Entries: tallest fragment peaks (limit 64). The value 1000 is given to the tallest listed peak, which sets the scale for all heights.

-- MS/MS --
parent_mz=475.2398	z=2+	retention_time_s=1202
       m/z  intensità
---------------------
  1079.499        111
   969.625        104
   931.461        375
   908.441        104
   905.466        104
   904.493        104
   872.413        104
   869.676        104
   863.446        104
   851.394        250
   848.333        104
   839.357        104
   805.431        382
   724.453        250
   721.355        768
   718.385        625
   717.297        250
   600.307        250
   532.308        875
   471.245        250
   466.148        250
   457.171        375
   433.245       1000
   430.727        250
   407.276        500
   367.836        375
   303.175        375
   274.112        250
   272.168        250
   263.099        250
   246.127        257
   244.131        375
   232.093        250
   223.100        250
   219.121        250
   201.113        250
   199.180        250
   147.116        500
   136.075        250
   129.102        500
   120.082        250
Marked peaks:
m/z 433.25: y5
m/z 532.31: y6 +V
m/z 718.39: y7 +W
m/z 805.43: y8 +S
m/z 232.09: b3 +SGS
m/z 129.10: y1-H2O
Top hit: SGSWVGATGK 0.90
Chemical formula: C41H64N12O14; Bonds covered: 4 of 9; Residues whose order the peaks leave open: S1-G2, G6-K10

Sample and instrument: In terms of species, the sample is from Actinidia chinensis. Sample details: material: extracellular vesicles from pollen; treatment: germinated pollen; medium: germination medium (10% sucrose, boric acid, calcium nitrate). Digestion enzyme: trypsin. Spectra were acquired on TripleTOF 6600.